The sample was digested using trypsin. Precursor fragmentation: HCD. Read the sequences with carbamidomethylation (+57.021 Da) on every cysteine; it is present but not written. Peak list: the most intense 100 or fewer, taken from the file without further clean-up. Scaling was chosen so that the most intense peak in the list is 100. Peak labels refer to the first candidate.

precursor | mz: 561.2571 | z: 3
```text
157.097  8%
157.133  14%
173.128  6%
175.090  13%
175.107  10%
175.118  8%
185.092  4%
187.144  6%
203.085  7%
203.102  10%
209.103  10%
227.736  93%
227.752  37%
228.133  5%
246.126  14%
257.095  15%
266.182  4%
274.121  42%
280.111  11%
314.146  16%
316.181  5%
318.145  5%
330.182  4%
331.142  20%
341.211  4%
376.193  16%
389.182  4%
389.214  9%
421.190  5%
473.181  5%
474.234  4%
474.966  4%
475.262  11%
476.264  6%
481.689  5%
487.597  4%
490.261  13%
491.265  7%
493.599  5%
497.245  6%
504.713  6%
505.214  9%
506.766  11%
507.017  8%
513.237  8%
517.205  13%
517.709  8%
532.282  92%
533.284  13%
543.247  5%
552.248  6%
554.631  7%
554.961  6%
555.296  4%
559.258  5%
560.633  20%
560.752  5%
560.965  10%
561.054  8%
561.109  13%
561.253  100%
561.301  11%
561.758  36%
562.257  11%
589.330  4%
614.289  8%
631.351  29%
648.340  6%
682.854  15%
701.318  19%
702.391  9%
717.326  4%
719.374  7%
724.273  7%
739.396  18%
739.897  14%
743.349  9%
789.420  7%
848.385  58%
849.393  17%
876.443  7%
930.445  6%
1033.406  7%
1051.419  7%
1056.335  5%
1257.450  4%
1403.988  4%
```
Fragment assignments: 175.12 = y1; 376.19 = y3; 475.26 = y4; 532.28 = y5; 631.35 = y6; 316.18 = y6^2+; 702.39 = y7; 789.42 = y8; 876.44 = y9; 203.09 = b2; 331.14 = b3; 559.26 = b5; 1051.42 = b10; 1033.41 = b10-18; 175.09 = a2; 228.13 = internal AVG; 476.26 = y4 iso1; 533.28 = y5 iso1
Sequences that fit:
1. AMQVESCSSAVGVSNR (prob. 99%)
Molecular formula: C65H112N22O26S2 | Calculated mass: 1680.7560 Da | Error: -3.9 ppm | Matched intensity: 23% | Measured neutral mass: 1680.749 Da | Order taken from the database: A1-M2, V4-E5, S6-C7, S14-N15